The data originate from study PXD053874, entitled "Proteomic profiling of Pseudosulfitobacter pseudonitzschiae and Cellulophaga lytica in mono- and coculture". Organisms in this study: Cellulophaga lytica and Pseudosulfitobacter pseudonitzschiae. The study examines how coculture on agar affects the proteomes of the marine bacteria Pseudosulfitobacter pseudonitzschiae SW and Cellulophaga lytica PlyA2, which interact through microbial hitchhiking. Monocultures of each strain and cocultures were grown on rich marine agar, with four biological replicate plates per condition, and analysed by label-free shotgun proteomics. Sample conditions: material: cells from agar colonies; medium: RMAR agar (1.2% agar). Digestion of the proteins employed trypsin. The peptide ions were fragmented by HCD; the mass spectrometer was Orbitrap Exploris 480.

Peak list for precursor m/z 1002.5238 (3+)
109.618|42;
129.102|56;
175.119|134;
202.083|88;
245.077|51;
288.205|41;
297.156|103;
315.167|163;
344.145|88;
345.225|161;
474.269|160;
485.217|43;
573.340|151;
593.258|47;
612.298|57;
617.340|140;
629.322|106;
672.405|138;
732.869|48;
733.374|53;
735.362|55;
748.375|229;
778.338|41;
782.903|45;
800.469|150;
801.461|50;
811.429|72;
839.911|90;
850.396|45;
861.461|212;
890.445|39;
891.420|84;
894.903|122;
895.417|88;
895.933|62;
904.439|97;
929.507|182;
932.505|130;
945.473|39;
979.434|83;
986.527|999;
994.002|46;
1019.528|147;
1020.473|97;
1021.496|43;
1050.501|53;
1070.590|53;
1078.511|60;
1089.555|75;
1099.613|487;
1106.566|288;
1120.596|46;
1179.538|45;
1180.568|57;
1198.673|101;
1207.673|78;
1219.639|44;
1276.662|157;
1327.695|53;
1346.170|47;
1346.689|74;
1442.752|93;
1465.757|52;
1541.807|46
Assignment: NSISNITVKYNTEVDEVLGEQVVEGLR, very high
PTMs: none | Molecular formula: C129H213N35O47 | Intensity explained: 57% | Cleavages seen: 18 of 26 | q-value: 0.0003 | Species: Cellulophaga lytica | Cleavage: one end was not made by the enzyme | Residues the ladder does not order: N1-S2, S4-I6, T7-Y10, N11-E13
Matched peaks:
175.119,y1
202.083,b2
245.077,int DE
288.205,y2
297.156,b3-H2O
315.167,b3
344.145,int EVD
345.225,y3
474.269,y4
573.340,y5
612.298,b6-NH3
629.322,b6
672.405,y6
732.869,b13++
733.374,b13++ isotope
800.469,y7
811.429,b8-H2O
839.911,b15++
895.933,b16-NH3++
904.439,b16++
929.507,y8
945.473,b17-NH3++
986.527,y9
1099.613,y10
1120.596,b10
1198.673,y11
1442.752,y13
1541.807,y14